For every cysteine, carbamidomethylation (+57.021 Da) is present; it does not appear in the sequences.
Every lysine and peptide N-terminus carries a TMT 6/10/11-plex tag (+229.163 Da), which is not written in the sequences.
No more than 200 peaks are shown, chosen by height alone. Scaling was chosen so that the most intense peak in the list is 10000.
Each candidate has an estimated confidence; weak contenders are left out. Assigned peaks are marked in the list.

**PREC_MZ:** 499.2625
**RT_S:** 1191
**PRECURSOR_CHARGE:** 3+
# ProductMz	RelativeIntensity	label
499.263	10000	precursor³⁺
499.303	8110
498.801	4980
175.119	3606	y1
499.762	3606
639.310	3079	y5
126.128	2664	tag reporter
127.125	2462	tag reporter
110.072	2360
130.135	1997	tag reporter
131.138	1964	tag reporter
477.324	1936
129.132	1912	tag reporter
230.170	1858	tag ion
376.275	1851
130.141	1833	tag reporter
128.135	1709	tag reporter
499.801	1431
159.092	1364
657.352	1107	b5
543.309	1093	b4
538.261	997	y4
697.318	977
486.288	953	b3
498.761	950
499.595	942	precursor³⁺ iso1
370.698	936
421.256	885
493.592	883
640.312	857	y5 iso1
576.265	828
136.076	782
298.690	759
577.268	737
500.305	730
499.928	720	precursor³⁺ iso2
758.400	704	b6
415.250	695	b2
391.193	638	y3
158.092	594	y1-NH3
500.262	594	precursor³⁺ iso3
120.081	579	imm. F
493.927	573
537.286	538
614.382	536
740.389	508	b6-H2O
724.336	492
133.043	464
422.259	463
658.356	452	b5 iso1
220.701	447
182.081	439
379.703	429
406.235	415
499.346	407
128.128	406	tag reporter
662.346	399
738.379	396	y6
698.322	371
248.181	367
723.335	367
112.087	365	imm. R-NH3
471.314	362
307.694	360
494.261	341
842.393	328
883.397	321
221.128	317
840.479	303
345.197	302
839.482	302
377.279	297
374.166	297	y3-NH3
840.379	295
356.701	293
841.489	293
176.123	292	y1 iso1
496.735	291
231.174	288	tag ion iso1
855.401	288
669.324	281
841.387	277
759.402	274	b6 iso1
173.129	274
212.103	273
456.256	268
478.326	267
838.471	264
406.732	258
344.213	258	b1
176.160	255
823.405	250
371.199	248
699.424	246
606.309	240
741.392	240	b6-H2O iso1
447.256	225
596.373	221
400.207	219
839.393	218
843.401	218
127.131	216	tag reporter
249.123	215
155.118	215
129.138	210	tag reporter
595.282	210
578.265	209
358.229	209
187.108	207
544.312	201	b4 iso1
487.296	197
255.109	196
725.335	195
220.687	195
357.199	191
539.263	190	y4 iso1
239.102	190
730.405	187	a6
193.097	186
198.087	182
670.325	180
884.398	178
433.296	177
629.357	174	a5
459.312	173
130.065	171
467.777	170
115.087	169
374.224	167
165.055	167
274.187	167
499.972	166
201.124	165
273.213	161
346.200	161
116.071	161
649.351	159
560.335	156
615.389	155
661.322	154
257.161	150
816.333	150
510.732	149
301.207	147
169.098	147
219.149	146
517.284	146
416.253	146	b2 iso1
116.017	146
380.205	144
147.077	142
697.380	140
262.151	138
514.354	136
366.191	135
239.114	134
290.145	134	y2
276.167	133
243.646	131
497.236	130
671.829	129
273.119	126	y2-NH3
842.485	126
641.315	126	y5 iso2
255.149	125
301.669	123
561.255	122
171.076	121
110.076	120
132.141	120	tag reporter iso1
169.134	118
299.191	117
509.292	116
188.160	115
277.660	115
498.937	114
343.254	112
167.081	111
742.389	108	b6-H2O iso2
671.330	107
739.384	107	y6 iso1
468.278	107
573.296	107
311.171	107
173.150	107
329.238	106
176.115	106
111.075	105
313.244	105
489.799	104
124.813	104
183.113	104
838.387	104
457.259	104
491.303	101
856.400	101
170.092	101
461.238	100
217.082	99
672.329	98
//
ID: NAAGNTVTFTDR (0.99)
PTMs: only the fixed ones | Molecular formula: C60[13C]4H103N18[15N]O22 | Theoretical neutral mass: 1494.7630 Da | Bonds covered: 11 of 11 | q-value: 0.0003 | Organism: Oceanidesulfovibrio marinus | Measured neutral mass: 1494.766 Da

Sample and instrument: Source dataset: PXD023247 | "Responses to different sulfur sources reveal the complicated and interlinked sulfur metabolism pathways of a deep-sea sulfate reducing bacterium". Sample species: Oceanidesulfovibrio marinus. Sample conditions: run type: fraction series; strain: CS1; material: cells. Digestion protease: trypsin. Precursors were fragmented using HCD; instrument: Q Exactive Plus.